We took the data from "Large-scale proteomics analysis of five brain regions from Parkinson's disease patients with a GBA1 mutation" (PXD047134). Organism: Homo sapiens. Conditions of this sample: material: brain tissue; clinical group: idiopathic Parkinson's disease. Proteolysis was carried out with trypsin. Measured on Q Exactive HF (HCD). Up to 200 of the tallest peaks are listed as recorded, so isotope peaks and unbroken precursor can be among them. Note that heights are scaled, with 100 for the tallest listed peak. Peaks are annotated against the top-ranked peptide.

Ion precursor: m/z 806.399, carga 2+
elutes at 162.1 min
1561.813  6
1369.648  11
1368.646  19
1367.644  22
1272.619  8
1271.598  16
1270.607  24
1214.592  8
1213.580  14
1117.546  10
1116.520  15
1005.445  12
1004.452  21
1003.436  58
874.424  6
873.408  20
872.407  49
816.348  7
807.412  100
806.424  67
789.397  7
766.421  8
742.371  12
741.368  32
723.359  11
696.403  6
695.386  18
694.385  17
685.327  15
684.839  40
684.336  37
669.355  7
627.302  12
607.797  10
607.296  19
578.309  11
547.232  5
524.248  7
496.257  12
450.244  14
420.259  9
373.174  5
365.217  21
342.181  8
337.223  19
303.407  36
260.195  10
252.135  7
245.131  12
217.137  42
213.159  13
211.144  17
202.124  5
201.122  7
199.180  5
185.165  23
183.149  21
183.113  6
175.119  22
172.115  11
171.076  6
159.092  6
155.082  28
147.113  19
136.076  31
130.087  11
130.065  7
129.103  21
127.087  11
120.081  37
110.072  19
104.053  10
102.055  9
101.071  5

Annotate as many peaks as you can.
175.12 y1+ +R, 450.24 y3+ +FQ, 578.31 y4+ +Q, 741.37 y5+ +Y, 872.41 y6+ +M, 1003.44 y7+ +M, 1116.52 y8+ +L, 1213.58 y9+ +P, 607.30 y9++, 1270.61 y10+ +G, 1367.64 y11+ +P, 684.34 y11++, 245.13 b2+ +ML, 342.18 b3+ +P, 496.26 b5+ +GP, 627.30 y10-NH3++, 217.14 a2+, 127.09 internal PG-CO, 155.08 internal PG, 183.15 internal LP-CO, 211.14 internal LP, 252.14 internal PGP, 365.22 internal LPGP, 101.07 Imm-Q, 104.05 Imm-M, 120.08 Imm-F, 136.08 Imm-Y, 607.80 y9++ isotope, 684.84 y11++ isotope, 742.37 y5+ isotope, 873.41 y6+ isotope, 1214.59 y9+ isotope, 1368.65 y11+ isotope, 1369.65 y11+ 2nd isotope

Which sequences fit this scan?
MLPGPLMMYQFQR, 99%

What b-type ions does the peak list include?
b2, b3 and b5.